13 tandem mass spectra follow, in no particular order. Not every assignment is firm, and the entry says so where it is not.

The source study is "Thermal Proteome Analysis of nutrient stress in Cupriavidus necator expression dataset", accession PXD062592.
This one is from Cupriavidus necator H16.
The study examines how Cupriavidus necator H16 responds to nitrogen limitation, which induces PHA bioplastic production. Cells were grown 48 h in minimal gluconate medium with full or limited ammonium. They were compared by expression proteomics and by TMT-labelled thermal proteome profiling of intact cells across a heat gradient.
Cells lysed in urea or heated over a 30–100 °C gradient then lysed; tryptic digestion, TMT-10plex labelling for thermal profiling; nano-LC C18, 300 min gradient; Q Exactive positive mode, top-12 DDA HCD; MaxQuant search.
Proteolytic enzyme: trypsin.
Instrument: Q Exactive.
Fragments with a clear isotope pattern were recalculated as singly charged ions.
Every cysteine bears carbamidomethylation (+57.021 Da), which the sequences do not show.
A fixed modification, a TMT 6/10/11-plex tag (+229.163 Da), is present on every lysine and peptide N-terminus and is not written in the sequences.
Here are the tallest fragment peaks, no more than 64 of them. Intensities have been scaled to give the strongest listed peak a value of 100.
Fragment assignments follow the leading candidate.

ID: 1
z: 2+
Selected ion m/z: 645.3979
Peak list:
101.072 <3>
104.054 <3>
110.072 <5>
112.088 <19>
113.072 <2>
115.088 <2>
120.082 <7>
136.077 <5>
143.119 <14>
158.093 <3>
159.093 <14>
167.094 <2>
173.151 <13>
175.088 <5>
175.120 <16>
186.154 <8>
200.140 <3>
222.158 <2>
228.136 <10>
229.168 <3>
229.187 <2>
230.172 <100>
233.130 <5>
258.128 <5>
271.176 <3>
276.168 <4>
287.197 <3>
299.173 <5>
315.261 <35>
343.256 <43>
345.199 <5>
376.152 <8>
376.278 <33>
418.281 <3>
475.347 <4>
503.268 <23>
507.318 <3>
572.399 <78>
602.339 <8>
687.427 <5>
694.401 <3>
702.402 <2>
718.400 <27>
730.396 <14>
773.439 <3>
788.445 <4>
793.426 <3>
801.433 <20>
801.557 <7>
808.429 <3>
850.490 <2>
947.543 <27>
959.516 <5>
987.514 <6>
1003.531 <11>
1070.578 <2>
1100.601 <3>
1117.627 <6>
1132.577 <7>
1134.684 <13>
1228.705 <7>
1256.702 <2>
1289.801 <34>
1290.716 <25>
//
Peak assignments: 376.28 = y1, 475.35 = y2, 572.40 = y3, 687.43 = y4, 850.49 = y5, 947.54 = y6, 343.26 = b1, 718.40 = b4, 315.26 = a1, 1289.80 = precursor, 376.15 = internal PYD, 136.08 = Y immonium, 230.17 = tag ion
ID: LPYDPVK
Confidence in the match: 99%
Theoretical neutral mass: 1288.7797 Da
Error: +1.2 ppm
Order taken from the database: none

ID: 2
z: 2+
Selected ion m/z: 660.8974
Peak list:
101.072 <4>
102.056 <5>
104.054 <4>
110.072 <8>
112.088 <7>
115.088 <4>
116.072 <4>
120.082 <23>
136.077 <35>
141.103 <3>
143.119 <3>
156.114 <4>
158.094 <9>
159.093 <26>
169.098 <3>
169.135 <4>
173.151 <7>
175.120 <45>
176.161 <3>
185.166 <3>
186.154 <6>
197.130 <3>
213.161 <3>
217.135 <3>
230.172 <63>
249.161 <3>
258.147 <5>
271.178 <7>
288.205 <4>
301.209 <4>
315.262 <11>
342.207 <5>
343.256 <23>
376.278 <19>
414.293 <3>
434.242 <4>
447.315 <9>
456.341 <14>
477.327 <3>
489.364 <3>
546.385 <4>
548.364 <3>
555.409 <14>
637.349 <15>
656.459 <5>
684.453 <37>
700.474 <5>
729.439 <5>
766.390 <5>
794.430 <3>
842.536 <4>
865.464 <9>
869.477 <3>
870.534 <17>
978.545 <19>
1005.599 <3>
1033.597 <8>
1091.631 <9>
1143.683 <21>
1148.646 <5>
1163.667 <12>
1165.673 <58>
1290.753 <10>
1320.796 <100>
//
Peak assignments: 175.12 = y1, 288.21 = y2, 637.35 = y4, 766.39 = y5, 865.46 = y6, 978.55 = y7, 343.26 = b1, 456.34 = b2, 555.41 = b3, 684.45 = b4, 870.53 = b5, 1033.60 = b6, 158.09 = y1-NH3, 271.18 = y2-NH3, 434.24 = y3-NH3, 315.26 = a1, 656.46 = a4, 842.54 = a5, 1005.60 = a6, 1320.80 = precursor, 342.21 = internal LVE, 102.06 = E immonium, 112.09 = R-NH3 immonium, 136.08 = Y immonium, 159.09 = W immonium, 230.17 = tag ion
ID: LLVEWYLR
Confidence in the match: 99%
Theoretical neutral mass: 1319.7804 Da
Error: -0.2 ppm
Order taken from the database: none

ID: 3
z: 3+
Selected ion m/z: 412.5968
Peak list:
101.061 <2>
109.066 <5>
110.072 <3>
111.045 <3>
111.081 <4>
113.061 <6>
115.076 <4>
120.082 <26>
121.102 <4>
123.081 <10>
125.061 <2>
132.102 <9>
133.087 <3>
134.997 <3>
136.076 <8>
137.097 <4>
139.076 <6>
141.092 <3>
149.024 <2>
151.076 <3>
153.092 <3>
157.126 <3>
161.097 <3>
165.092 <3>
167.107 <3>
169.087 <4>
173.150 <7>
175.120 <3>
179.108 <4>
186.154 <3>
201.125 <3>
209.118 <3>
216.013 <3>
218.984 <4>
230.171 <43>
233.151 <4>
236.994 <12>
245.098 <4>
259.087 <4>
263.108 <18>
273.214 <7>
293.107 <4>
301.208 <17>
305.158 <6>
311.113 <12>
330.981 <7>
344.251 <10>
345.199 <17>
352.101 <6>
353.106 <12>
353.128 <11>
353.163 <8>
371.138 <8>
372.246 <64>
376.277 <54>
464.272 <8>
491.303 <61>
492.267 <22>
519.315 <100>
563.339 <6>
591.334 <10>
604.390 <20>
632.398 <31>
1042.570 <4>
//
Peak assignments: 376.28 = y1, 491.30 = y2, 604.39 = y3, 301.21 = b1, 372.25 = b2, 519.32 = b3, 632.40 = b4, 273.21 = a1, 344.25 = a2, 120.08 = F immonium, 230.17 = tag ion
ID: AAFLIDK
Confidence in the match: 98%
Theoretical neutral mass: 1234.7691 Da
Error: -0.4 ppm
Order taken from the database: none

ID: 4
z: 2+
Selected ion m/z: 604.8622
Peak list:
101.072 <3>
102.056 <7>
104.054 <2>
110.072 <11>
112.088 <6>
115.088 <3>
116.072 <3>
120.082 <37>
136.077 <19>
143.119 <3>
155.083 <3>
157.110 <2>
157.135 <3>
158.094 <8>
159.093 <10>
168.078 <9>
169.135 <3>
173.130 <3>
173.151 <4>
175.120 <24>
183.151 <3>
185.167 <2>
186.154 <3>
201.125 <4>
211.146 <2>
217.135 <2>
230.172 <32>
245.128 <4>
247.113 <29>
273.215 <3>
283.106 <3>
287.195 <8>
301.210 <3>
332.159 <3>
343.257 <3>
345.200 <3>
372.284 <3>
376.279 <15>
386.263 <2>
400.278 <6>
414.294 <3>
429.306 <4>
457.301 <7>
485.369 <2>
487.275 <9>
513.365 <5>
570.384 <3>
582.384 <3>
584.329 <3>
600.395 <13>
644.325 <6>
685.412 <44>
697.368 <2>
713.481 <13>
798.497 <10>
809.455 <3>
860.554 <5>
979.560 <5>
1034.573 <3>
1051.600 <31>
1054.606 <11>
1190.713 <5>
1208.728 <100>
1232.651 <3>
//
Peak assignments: 175.12 = y1, 809.46 = y7, 287.20 = b1, 400.28 = b2, 513.37 = b3, 600.40 = b4, 713.48 = b5, 860.55 = b6, 157.11 = y1-H2O, 158.09 = y1-NH3, 245.13 = y2-NH3, 332.16 = y3-NH3, 582.38 = b4-H2O, 372.28 = a2, 485.37 = a3, 1208.73 = precursor, 112.09 = R-NH3 immonium, 120.08 = F immonium, 230.17 = tag ion
ID: GLLSLFSSR
Confidence in the match: 99%
Theoretical neutral mass: 1207.7128 Da
Error: -2.4 ppm
Order taken from the database: none

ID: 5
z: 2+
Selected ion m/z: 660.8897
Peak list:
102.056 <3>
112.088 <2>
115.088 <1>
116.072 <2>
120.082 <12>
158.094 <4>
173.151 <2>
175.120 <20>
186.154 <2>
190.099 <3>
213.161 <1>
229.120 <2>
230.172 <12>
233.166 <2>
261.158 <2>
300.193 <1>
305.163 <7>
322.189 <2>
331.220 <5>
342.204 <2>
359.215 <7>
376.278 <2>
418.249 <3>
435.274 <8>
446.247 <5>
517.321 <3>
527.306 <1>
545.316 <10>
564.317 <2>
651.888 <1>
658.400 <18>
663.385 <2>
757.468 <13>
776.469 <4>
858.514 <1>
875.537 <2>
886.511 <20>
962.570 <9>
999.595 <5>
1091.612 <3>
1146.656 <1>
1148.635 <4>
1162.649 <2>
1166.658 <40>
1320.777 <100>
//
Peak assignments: 175.12 = y1, 322.19 = y2, 435.27 = y3, 564.32 = y4, 663.39 = y5, 776.47 = y6, 875.54 = y7, 962.57 = y8, 359.22 = b1, 446.25 = b2, 545.32 = b3, 658.40 = b4, 757.47 = b5, 886.51 = b6, 999.60 = b7, 1146.66 = b8, 158.09 = y1-NH3, 305.16 = y2-NH3, 858.51 = y7-NH3, 527.31 = b3-H2O, 331.22 = a1, 418.25 = a2, 517.32 = a3, 651.89 = precursor-H2O++, 1320.78 = precursor, 213.16 = internal VL, 229.12 = internal VE, 233.17 = internal LF-CO, 261.16 = internal LF, 300.19 = internal SVL, 342.20 = internal LVE, 102.06 = E immonium, 112.09 = R-NH3 immonium, 120.08 = F immonium, 230.17 = tag ion
ID: ESVLVELFR
Confidence in the match: 50%
Not ruled out: ESVIVELFR (confidence 50%)

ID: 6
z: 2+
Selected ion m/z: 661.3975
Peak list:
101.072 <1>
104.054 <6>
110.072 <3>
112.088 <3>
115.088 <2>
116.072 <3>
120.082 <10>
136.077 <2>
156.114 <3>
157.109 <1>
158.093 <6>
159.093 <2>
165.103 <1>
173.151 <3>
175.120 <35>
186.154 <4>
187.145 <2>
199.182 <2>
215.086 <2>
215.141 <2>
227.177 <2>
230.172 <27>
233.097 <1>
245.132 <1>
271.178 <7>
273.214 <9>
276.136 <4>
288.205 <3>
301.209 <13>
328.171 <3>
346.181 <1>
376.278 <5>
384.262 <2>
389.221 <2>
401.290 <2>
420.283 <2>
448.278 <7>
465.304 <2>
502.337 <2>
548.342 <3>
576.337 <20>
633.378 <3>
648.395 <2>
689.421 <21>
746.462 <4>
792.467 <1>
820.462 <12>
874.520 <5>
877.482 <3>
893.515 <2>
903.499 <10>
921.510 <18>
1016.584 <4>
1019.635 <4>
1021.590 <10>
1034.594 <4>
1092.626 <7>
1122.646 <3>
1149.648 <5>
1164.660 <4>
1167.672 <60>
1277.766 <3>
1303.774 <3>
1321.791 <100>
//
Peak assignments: 175.12 = y1, 288.21 = y2, 401.29 = y3, 502.34 = y4, 633.38 = y5, 746.46 = y6, 874.52 = y7, 1021.59 = y8, 301.21 = b1, 448.28 = b2, 576.34 = b3, 689.42 = b4, 820.46 = b5, 921.51 = b6, 1034.59 = b7, 157.11 = y1-H2O, 158.09 = y1-NH3, 271.18 = y2-NH3, 384.26 = y3-NH3, 903.50 = b6-H2O, 1016.58 = b7-H2O, 273.21 = a1, 420.28 = a2, 548.34 = a3, 792.47 = a5, 893.52 = a6, 1321.79 = precursor, 187.15 = internal TL-CO, 199.18 = internal LL-CO, 215.09 = internal MT-H2O, 215.14 = internal TL, 227.18 = internal LL, 233.10 = internal MT, 245.13 = internal LM, 276.14 = internal FQ, 328.17 = internal LMT-H2O, 346.18 = internal LMT, 389.22 = internal FQL, 101.07 = Q immonium, 104.05 = M immonium, 112.09 = R-NH3 immonium, 120.08 = F immonium, 230.17 = tag ion
ID: AFQLMTLLR
Confidence in the match: 99%
Theoretical neutral mass: 1320.7791 Da
Error: +1.0 ppm
Order taken from the database: none

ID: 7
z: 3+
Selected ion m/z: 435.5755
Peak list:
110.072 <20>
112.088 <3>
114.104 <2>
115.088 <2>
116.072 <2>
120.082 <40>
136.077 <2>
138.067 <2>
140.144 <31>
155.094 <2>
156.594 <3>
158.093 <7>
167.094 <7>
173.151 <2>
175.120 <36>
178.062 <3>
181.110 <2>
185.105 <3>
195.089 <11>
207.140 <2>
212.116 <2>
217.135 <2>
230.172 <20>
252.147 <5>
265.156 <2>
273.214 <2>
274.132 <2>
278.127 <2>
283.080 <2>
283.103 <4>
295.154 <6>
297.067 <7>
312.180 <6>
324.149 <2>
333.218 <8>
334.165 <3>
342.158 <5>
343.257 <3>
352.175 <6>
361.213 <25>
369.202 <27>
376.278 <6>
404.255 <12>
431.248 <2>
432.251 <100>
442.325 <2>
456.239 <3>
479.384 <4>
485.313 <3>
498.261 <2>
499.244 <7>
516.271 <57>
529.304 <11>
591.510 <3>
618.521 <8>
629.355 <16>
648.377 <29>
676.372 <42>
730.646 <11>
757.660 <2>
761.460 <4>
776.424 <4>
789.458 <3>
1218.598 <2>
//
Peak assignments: 175.12 = y1, 312.18 = y2, 156.59 = y2++, 369.20 = y3, 185.11 = y3++, 516.27 = y4, 629.36 = y5, 776.42 = y6, 361.21 = b1, 432.25 = b2, 529.30 = b3, 676.37 = b4, 789.46 = b5, 158.09 = y1-NH3, 295.15 = y2-NH3, 352.18 = y3-NH3, 498.26 = y4-H2O, 499.24 = y4-NH3, 333.22 = a1, 404.26 = a2, 648.38 = a4, 761.46 = a5, 167.09 = internal GH-CO, 195.09 = internal GH, 342.16 = internal FGH, 110.07 = H immonium, 112.09 = R-NH3 immonium, 120.08 = F immonium, 230.17 = tag ion
ID: MAPFIFGHR
Confidence in the match: 99%
Theoretical neutral mass: 1303.7062 Da
Error: -1.2 ppm
Order taken from the database: none

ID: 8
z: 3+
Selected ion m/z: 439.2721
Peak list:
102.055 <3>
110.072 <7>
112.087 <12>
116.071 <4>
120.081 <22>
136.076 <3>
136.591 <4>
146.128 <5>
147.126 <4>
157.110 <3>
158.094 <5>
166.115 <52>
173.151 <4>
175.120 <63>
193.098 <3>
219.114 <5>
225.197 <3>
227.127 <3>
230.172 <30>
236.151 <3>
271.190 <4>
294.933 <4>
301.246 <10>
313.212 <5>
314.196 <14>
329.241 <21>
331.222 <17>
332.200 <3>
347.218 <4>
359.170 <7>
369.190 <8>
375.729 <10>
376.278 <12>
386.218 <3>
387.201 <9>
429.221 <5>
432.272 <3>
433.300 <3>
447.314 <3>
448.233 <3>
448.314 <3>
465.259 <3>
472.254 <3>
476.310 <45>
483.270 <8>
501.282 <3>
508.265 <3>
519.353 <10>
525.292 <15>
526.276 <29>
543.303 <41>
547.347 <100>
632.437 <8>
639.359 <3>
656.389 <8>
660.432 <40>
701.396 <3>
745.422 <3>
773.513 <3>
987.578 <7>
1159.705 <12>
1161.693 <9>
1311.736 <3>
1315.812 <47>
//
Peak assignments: 175.12 = y1, 331.22 = y2, 166.12 = y2++, 543.30 = y4, 656.39 = y5, 987.58 = y8, 329.24 = b1, 476.31 = b2, 547.35 = b3, 660.43 = b4, 773.51 = b5, 157.11 = y1-H2O, 158.09 = y1-NH3, 313.21 = y2-H2O, 314.20 = y2-NH3, 429.22 = y3-NH3, 525.29 = y4-H2O, 526.28 = y4-NH3, 639.36 = y5-NH3, 301.25 = a1, 448.31 = a2, 519.35 = a3, 632.44 = a4, 1315.81 = precursor, 219.11 = internal FA, 332.20 = internal FAL, 369.19 = internal PDR, 112.09 = R-NH3 immonium, 120.08 = F immonium, 230.17 = tag ion
ID: VFALLPDRR
Confidence in the match: 99%
Theoretical neutral mass: 1314.7975 Da
Error: -2.3 ppm
Order taken from the database: P6-D7

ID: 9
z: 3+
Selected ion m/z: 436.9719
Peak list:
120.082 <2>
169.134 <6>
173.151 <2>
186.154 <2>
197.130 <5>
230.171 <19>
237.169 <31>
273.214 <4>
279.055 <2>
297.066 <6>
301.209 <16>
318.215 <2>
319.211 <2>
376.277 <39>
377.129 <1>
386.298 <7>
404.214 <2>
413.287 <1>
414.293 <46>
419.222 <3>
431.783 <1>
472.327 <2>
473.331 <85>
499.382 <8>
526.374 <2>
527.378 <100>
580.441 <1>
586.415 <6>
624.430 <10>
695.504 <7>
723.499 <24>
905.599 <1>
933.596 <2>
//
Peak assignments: 376.28 = y1, 473.33 = y2, 237.17 = y2++, 586.42 = y3, 301.21 = b1, 414.29 = b2, 527.38 = b3, 624.43 = b4, 723.50 = b5, 273.21 = a1, 386.30 = a2, 499.38 = a3, 695.50 = a5, 169.13 = internal PV-CO, 197.13 = internal PV, 230.17 = tag ion
ID: ALIPVLPK
Confidence in the match: 99%
Theoretical neutral mass: 1307.8946 Da
Error: -0.6 ppm
Order taken from the database: none

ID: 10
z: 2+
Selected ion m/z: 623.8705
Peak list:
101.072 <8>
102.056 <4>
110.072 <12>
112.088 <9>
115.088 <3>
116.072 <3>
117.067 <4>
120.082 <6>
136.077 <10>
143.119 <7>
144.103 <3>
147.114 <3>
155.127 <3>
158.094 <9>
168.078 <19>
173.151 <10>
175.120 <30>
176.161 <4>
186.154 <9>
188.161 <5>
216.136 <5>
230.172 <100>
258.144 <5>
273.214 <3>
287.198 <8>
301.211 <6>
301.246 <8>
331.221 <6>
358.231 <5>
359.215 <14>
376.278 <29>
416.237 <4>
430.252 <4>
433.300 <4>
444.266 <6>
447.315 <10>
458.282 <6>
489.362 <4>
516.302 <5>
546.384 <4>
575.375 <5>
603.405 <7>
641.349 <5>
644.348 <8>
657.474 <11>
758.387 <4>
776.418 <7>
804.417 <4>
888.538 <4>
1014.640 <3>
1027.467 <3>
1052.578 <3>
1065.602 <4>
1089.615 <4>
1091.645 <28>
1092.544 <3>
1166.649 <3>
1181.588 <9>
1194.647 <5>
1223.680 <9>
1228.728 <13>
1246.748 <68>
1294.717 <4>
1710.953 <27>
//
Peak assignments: 376.28 = y1, 489.36 = y2, 603.41 = y3, 888.54 = y6, 359.22 = b1, 458.28 = b2, 644.35 = b4, 758.39 = b5, 331.22 = a1, 1246.75 = precursor, 102.06 = E immonium, 230.17 = tag ion
ID: EVADNLK
Confidence in the match: 90%
Theoretical neutral mass: 1245.7334 Da
Error: -5.6 ppm
Order taken from the database: A3-D4

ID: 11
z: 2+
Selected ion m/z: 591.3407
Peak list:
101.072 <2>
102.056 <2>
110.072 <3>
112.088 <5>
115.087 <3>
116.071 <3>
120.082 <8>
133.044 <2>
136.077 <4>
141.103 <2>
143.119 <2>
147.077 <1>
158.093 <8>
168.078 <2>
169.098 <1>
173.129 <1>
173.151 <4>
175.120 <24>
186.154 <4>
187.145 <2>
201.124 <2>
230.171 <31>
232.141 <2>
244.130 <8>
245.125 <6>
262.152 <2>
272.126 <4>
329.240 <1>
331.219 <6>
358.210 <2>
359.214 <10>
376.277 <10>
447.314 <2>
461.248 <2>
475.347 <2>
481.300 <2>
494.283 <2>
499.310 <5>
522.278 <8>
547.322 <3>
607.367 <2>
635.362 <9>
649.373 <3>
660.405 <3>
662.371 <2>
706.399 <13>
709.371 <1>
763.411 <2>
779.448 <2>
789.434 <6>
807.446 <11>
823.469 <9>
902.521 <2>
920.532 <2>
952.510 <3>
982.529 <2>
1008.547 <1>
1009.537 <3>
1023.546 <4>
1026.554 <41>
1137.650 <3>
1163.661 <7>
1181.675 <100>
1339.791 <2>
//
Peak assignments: 175.12 = y1, 262.15 = y2, 547.32 = y5, 660.41 = y6, 823.47 = y7, 359.21 = b1, 522.28 = b2, 635.36 = b3, 706.40 = b4, 807.45 = b5, 920.53 = b6, 158.09 = y1-NH3, 245.13 = y2-NH3, 358.21 = y3-NH3, 789.43 = b5-H2O, 902.52 = b6-H2O, 331.22 = a1, 494.28 = a2, 607.37 = a3, 779.45 = a5, 1181.68 = precursor, 102.06 = E immonium, 112.09 = R-NH3 immonium, 136.08 = Y immonium, 230.17 = tag ion
ID: EYLATLSR
Confidence in the match: 99%
Theoretical neutral mass: 1180.6655 Da
Error: +1.2 ppm
Order taken from the database: none

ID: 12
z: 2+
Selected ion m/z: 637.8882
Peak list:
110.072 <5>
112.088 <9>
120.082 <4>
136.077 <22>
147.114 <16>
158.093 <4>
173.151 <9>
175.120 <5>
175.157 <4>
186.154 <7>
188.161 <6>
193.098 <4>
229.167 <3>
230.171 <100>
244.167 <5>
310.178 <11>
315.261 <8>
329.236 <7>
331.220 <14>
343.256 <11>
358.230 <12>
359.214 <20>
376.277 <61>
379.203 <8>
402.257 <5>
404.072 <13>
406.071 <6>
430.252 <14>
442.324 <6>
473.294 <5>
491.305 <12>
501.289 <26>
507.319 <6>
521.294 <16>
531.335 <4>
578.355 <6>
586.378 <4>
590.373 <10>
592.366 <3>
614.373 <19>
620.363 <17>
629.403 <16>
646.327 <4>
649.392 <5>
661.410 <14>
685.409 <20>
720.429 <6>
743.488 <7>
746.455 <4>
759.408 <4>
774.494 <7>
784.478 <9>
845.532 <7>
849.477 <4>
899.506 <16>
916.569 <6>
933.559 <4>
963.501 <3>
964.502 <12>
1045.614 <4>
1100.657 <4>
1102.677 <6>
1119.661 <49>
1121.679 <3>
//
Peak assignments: 376.28 = y1, 491.31 = y2, 590.37 = y3, 661.41 = y4, 774.49 = y5, 845.53 = y6, 916.57 = y7, 359.21 = b1, 430.25 = b2, 501.29 = b3, 614.37 = b4, 685.41 = b5, 784.48 = b6, 899.51 = b7, 331.22 = a1, 402.26 = a2, 473.29 = a3, 586.38 = a4, 230.17 = tag ion
ID: EAALAVDK
Confidence in the match: 99%
Theoretical neutral mass: 1273.7647 Da
Error: -2.3 ppm
Order taken from the database: none

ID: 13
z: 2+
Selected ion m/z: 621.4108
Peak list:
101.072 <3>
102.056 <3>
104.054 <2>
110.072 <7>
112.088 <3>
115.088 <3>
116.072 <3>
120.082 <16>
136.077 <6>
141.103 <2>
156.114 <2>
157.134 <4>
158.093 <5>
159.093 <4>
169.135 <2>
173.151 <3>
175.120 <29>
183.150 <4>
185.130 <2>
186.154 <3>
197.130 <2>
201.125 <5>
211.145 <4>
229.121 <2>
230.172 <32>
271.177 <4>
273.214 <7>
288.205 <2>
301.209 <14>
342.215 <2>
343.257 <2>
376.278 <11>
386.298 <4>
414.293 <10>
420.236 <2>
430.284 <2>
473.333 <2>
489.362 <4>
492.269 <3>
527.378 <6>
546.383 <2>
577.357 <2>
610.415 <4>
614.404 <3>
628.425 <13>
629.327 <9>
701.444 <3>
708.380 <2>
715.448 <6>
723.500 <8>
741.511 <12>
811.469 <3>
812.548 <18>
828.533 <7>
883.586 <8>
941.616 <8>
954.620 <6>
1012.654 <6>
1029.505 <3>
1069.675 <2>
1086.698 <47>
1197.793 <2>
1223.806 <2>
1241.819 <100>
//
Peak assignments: 175.12 = y1, 288.21 = y2, 430.28 = y4, 614.40 = y6, 715.45 = y7, 828.53 = y8, 941.62 = y9, 301.21 = b1, 414.29 = b2, 527.38 = b3, 628.43 = b4, 741.51 = b5, 812.55 = b6, 883.59 = b7, 954.62 = b8, 158.09 = y1-NH3, 271.18 = y2-NH3, 342.22 = y3-NH3, 610.42 = b4-H2O, 723.50 = b5-H2O, 273.21 = a1, 386.30 = a2, 1241.82 = precursor, 112.09 = R-NH3 immonium, 230.17 = tag ion
ID: ALLTIAAAIR
Confidence in the match: 99%
Theoretical neutral mass: 1240.8070 Da
Error: +0.0 ppm
Order taken from the database: none